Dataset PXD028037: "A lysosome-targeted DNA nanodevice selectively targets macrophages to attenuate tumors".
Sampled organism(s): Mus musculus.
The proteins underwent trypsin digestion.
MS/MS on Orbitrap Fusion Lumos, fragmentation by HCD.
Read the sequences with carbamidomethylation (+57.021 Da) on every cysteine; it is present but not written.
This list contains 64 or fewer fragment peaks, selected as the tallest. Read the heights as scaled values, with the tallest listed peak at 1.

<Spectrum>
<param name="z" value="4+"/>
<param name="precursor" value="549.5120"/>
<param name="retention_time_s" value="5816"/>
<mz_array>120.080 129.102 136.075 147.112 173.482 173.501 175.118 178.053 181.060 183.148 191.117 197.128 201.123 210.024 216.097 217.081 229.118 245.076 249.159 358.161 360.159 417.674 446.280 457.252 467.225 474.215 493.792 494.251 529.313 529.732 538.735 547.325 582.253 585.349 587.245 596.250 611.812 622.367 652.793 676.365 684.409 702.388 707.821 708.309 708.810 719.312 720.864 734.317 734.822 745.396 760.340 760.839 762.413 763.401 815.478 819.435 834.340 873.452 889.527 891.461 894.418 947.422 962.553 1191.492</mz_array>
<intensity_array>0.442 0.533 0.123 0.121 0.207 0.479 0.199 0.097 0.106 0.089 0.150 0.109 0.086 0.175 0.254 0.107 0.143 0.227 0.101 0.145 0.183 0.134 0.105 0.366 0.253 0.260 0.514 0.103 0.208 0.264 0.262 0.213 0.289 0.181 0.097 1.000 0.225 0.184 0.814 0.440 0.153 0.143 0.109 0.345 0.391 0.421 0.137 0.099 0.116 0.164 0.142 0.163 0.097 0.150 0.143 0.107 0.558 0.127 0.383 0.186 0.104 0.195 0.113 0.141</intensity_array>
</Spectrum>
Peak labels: 175.12 is y1+, 467.23 is y3+, 582.25 is y4+, 719.31 is y5+, 360.16 is y5++, 834.34 is y6+, 417.67 is y6++, 947.42 is y7+, 474.22 is y7++, 538.74 is y8++, 1191.49 is y9+, 596.25 is y9++, 652.79 is y10++, 760.34 is y12++, 446.28 is b4+, 547.33 is b5+, 676.37 is b6+, 763.40 is b7+, 891.46 is b8+, 529.73 is y8-H2O++, 587.25 is y9-H2O++, 707.82 is y11-H2O++, 708.31 is y11-NH3++, 529.31 is b5-H2O+, 745.40 is b7-H2O+, 873.45 is b8-H2O+, 201.12 is internal ID-CO, 216.10 is internal SQ, 217.08 is internal ES, 229.12 is internal ID, 245.08 is internal DE, 358.16 is internal IDE, 120.08 is immonium F, 136.08 is immonium Y, 708.81 is y11-NH3++ 13C, 760.84 is y12++ 13C
Putative peptide: KLGFTESQIDEIDHDYER
Probability correct: 99%
Other possibilities: none close
PTMs: none; Formula: C95H143N25O35; Calculated mass: 2194.0178 Da; Precursor mass error: +0.5 ppm; Cleavages seen: 13 of 17; Neutral mass: 2194.019 Da; Order not shown by the fragments: K1-F4, Y16-E17